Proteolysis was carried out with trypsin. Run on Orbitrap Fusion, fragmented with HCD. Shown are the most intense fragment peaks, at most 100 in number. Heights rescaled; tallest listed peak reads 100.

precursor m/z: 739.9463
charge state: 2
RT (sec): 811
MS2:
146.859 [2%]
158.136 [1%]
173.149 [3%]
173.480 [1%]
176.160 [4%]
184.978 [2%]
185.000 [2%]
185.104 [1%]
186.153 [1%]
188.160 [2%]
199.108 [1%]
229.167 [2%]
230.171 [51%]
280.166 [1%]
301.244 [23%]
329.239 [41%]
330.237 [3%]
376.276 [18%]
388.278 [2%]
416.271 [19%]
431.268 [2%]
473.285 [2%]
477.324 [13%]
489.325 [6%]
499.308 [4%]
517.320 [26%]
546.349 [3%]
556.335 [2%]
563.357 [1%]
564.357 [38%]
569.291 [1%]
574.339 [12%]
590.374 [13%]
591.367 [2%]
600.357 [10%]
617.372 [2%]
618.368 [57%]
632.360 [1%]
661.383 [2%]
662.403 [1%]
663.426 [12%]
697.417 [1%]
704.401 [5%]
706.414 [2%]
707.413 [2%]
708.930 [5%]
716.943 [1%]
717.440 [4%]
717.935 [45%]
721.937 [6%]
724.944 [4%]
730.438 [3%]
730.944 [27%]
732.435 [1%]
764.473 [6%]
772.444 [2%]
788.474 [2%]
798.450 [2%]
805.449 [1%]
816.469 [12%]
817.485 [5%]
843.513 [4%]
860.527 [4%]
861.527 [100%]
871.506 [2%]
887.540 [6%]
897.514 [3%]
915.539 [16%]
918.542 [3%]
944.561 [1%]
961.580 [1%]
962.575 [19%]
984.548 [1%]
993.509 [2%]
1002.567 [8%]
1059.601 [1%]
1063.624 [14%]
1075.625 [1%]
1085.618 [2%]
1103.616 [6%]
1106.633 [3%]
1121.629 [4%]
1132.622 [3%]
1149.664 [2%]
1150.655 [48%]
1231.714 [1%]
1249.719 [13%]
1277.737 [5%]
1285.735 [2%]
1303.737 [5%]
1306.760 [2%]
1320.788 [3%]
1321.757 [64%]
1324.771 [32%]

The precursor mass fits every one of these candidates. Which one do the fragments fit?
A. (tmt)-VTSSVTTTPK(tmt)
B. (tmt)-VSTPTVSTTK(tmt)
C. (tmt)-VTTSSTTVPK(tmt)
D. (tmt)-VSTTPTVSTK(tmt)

D, which is (tmt)-VSTTPTVSTK(tmt). Count of matched b and y ions: 6 for A, 11 for B, 7 for C and 18 for D.

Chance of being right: 99%
Ions assigned:
376.276	y1
477.324	y2
564.357	y3
663.426	y4
764.473	y5
861.527	y6
431.268	y6^2
962.575	y7
1063.624	y8
1150.655	y9
329.239	b1
416.271	b2
517.320	b3
618.368	b4
816.469	b6
915.539	b7
1002.567	b8
1103.616	b9
546.349	y3-18
843.513	y6-18
944.561	y7-18
499.308	b3-18
600.357	b4-18
697.417	b5-18
301.244	a1
388.278	a2
489.325	a3
590.374	a4
788.474	a6
887.540	a7
1075.625	a9
730.944	precursor-18^2
199.108	internal-TP
230.171	tag ion